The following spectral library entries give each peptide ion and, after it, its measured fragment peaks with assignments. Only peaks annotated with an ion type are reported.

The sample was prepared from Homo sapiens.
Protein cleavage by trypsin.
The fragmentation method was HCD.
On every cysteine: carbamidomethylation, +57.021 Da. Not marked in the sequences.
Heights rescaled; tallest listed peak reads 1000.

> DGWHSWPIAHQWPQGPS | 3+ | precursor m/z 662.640
```
203.103 : 1000 y2
226.120 : 213 int PQ
242.114 : 346 y3-H2O
260.124 : 498 y3
283.140 : 208 int PQG
315.144 : 46 int QW
337.161 : 48 int AHQ
412.200 : 70 int QWP
433.684 : 55 b7++
452.204 : 78 int HQW
468.204 : 223 y5-NH3
485.234 : 145 y5
496.193 : 191 b4
547.299 : 123 int PIAHQ
565.216 : 108 b5-H2O
583.226 : 220 b5
594.273 : 259 b10++
600.788 : 119 y11-NH3++
649.297 : 100 b11-H2O++
658.303 : 749 b11++
733.377 : 183 int PIAHQW
737.349 : 275 y13-NH3++
741.305 : 85 a6
742.328 : 61 b12-H2O++
769.306 : 260 b6
863.893 : 61 b14++
883.900 : 68 b15-NH3++
892.409 : 76 b15++
979.447 : 87 b8
1050.476 : 220 b9
1187.536 : 157 b10
1315.582 : 134 b11
```
Assignment confidence: 99%

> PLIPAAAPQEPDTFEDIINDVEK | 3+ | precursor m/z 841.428
```
211.145 : 961 b2
240.134 : 411 int PAA
276.155 : 212 y2
311.171 : 595 int PAAA
314.135 : 319 int PDT
324.228 : 470 b3
355.161 : 1000 int PQE
375.226 : 203 y3
392.144 : 288 int FED
536.279 : 258 int PAAAPQ
563.357 : 441 b6
604.294 : 529 y5
634.390 : 851 b7
717.378 : 606 y6
767.866 : 210 y13++
830.458 : 223 y7
944.932 : 215 y16++
945.471 : 560 y8
988.544 : 320 b10
1074.532 : 266 y9
1221.604 : 292 y10
1322.637 : 236 y11
1323.650 : 285 y11 iso1
1534.720 : 517 y13
```
Assignment confidence: 99%

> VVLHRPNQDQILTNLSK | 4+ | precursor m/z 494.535
```
216.136 : 54 y2-H2O
234.146 : 273 y2
329.184 : 135 int LTN
347.231 : 101 y3
461.277 : 143 y4
530.289 : 462 b9++
562.321 : 640 y5
580.325 : 220 y10++
585.805 : 73 b10-NH3++
594.319 : 1000 b10++
605.388 : 83 b5
650.863 : 110 b11++
657.395 : 66 y6-H2O
675.404 : 308 y6
906.503 : 77 b16-NH3++
1059.579 : 149 b9
1187.616 : 94 b10
```
Assignment confidence: 99%